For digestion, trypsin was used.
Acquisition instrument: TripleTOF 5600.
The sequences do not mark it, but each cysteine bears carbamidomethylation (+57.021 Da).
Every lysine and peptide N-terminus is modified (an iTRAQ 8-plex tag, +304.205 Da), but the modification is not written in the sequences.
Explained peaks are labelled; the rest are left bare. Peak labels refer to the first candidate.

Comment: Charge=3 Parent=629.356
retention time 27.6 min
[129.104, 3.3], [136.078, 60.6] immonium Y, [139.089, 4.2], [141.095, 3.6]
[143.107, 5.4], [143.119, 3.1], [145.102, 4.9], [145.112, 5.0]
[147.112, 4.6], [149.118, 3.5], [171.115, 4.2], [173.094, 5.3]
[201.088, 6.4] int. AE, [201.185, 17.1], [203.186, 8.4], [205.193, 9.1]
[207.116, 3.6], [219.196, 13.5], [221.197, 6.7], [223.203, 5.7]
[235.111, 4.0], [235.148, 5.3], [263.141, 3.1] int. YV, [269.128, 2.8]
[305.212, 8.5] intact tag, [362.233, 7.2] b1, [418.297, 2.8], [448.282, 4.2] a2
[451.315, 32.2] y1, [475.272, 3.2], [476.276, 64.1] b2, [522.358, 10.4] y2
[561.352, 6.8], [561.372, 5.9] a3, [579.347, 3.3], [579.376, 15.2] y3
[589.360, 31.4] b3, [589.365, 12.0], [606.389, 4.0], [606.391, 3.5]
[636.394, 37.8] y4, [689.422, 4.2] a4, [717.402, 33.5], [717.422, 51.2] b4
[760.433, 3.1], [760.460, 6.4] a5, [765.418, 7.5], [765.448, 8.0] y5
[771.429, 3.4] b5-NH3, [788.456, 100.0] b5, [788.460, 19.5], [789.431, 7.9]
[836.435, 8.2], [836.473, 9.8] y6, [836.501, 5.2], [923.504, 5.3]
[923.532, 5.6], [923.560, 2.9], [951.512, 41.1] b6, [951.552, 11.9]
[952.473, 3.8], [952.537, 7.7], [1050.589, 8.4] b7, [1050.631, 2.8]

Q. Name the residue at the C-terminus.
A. K, lysine.

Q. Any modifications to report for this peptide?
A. No.

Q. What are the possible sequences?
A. GNLQAYVAEGGAK
Chance of being right: 0.99

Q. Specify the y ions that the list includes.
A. y1, y2, y3, y4, y5 and y6.

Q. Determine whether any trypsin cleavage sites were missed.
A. Missed sites: 0.